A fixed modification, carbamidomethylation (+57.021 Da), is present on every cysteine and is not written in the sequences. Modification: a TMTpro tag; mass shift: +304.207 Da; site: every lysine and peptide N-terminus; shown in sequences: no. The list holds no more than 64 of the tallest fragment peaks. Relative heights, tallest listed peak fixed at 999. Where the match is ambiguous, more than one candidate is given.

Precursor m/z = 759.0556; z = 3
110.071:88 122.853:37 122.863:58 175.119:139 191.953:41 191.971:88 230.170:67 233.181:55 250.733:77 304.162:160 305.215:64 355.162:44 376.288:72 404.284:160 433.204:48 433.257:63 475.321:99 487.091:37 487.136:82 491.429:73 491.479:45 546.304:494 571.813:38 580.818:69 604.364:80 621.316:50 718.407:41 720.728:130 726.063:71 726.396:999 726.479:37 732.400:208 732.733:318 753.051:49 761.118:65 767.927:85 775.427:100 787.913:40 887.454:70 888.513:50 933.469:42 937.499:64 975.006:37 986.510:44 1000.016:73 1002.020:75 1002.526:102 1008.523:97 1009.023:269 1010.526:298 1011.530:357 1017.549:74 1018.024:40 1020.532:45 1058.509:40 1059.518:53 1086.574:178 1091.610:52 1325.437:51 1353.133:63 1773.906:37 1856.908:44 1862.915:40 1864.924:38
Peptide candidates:
1. VAENGLES(+79.97)PEKEER - very high
Modifications: phosphorylation on S8
Elemental formula: C81[13C]14H158N21[15N]4O36P
Error: +2.6 ppm
Bond coverage: 12 of 13
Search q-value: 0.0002
Fragment matches: 726.40 -> parent-H3PO4^3, 546.30 -> y6^2, 1086.57 -> b8-H3PO4, 404.28 -> b1, 304.16 -> y2, 175.12 -> y1, 775.43 -> b5, 475.32 -> b2, 604.36 -> b3, 1017.55 -> b7, 376.29 -> a1, 887.45 -> y13-H3PO4^2, 580.82 -> y7-H3PO4^2, 305.22 -> cleaved tag, 433.26 -> y4^2, 1091.61 -> y6, 888.51 -> b6, 753.05 -> parent-H2O^3, 433.20 -> y3, 986.51 -> b12^2, 718.41 -> b4, 1773.91 -> y13-H3PO4

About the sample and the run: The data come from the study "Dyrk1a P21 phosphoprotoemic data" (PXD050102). Species: Mus musculus. Conditions of this sample: material: whole brain; time: postnatal day 21; extract: phosphopeptide immunoaffinity enrichment. Digestion enzyme: trypsin. Tandem mass spectra were obtained on Orbitrap Fusion by means of HCD fragmentation.